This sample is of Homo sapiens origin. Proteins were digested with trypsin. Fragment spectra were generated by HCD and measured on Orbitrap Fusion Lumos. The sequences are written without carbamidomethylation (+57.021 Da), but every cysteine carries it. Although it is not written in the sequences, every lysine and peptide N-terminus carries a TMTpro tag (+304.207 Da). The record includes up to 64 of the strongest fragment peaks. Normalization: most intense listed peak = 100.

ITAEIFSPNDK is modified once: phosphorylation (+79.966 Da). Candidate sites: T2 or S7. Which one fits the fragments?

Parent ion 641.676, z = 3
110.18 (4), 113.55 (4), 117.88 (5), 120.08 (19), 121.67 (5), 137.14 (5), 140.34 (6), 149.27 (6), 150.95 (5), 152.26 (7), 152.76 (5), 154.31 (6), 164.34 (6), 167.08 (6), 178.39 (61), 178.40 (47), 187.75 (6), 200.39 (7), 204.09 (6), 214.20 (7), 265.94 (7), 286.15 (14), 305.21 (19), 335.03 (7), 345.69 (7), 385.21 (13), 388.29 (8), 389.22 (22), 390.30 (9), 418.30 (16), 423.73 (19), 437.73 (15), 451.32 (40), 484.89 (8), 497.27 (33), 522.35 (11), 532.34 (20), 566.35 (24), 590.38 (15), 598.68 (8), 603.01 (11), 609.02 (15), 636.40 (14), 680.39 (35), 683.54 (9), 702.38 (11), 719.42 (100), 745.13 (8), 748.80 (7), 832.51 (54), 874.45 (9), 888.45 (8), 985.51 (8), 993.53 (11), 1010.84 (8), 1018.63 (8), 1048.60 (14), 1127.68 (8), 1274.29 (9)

It is S7, and not T2, that fits b3 at 590.38, b4 at 719.42 and b5 at 832.51. The modification is on S7: ITAEIFS(ph)PNDK.

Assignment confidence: 99%
Ion assignments: 120.08 [imm. F]; 305.21 [intact tag]; 389.22 [y4++]; 390.30 [a1]; 418.30 [b1]; 423.73 [y5-H3PO4++]; 451.32 [y1]; 497.27 [y6-H3PO4++]; 566.35 [y2]; 590.38 [b3]; 609.02 [precursor-H3PO4+++]; 680.39 [y3]; 719.42 [b4]; 832.51 [b5]; 993.53 [y6-H3PO4]; 1048.60 [b7-H3PO4]